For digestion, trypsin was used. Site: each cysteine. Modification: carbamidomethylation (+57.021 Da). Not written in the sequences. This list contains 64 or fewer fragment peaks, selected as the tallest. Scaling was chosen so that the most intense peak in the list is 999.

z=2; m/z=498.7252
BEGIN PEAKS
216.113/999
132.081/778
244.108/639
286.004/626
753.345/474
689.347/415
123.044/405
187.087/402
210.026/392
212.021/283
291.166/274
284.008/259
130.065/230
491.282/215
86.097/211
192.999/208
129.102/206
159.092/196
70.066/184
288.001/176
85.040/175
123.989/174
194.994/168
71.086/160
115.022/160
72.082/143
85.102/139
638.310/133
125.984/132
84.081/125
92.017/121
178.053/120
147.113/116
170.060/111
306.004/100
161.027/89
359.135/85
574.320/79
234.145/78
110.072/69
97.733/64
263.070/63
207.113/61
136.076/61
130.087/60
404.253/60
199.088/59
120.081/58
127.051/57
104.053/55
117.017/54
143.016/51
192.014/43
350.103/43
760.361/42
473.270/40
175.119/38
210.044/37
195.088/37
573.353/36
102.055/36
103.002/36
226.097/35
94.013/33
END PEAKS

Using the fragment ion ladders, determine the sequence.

The precursor, m/z 498.7252 with charge state 2+, has neutral mass 995.436 Da.

y ladder (C-terminus first), start = water + proton (19.018):
y1 147.113: +128.095 = K
y2 234.145: +87.032 = S
y3 291.166: +57.021 = G
y4 404.253: +113.087 = L/I
y5 491.282: +87.029 = S
y7 753.345: +262.063 = perhaps D + M(+15.99), or M + M (order unknown)
Going from the last y ion to the whole peptide (MH+): 243.10 = perhaps D + Q, or E + N, or G + W (order unknown)

b ions in order from the N-terminus, measured from a proton (1.007):
b2 244.108: +243.101 = perhaps D + Q, or E + N, or G + W (order unknown)
b3 359.135: +115.027 = D

b 359.135 plus y 491.282 differs from the neutral mass plus two protons by 147.03 = M(+15.99)

So far the sequence reads [243.101 Da]DM[Oxidation]SLGSK, with masses in place of the unread parts. Any L could be I.

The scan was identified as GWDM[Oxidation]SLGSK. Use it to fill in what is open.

The gap of 243.101 is GW, calculated 243.101.
Calculated mass 995.438 Da; observed 995.436 Da.

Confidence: 99%
Fragment ions:
- imm. K-NH3, 84.081
- imm. L/I, 86.097
- imm. M, 104.053
- y1-H2O, 129.102
- y1-NH3, 130.087
- y1, 147.113
- imm. W, 159.092
- a2, 216.113
- b2-H2O, 226.097
- y2, 234.145
- b2, 244.108
- y3, 291.166
- int(DM[Oxidation]S), 350.103
- b3, 359.135
- y4, 404.253
- y5-H2O, 473.270
- y5, 491.282
- y6-CH4SO, 574.320
- y7-CH4SO, 689.347
- y7, 753.345